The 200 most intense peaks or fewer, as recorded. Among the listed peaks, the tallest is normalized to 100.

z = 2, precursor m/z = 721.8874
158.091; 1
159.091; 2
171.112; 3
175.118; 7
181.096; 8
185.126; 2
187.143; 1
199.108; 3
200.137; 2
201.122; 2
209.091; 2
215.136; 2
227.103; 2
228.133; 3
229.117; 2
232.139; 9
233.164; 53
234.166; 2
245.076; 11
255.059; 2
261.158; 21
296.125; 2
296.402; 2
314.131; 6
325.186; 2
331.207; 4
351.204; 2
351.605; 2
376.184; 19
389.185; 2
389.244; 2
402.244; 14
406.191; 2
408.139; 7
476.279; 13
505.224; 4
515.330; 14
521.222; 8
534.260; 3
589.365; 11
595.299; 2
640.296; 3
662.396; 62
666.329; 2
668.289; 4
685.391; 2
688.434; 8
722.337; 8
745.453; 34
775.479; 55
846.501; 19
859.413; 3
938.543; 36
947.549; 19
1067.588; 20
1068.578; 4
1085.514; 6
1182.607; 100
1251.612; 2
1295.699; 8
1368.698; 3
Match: FLDEYIFLAVGR [99%]
PTMs: none
Chemical formula: C70H103N15O18
Error: -0.2 ppm
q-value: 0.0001
Neutral mass: 1441.760 Da
Fragment annotation: 1182.607: y10, 662.396: y6, 775.479: y7, 233.164: a2, 938.543: y8, 261.158: b2, 1067.588: y9, 376.184: b3, 515.330: y5, 402.244: y4, 245.076: int(DE), 232.139: y2, 521.222: int(LDEY), 1295.699: y11, 175.118: y1, 408.139: int(DEY), 331.207: y3, 668.289: b5, 505.224: b4, 640.296: a5, 228.133: int(AVG), 171.112: int(AV), 229.117: int(LD), 201.122: int(LD-CO), 185.126: int(LA), 234.166: a2 iso1, 158.091: y1-NH3

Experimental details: This sample is of Homo sapiens origin. Experimental condition: strain: HCT116; material: cells; treatment: doxorubicin and biotin; dose: doxorubicin 1 µM; biotin 50 µM; time: 24 h; medium: McCoy's 5A with dialyzed FBS; extract: streptavidin enrichment of biotinylated proteins. Protein digestion was performed with trypsin. The mass spectrometer used for acquisition was Q Exactive. These are deconvoluted peaks, so an ion of higher charge, the precursor included, can appear at its 1+ m/z.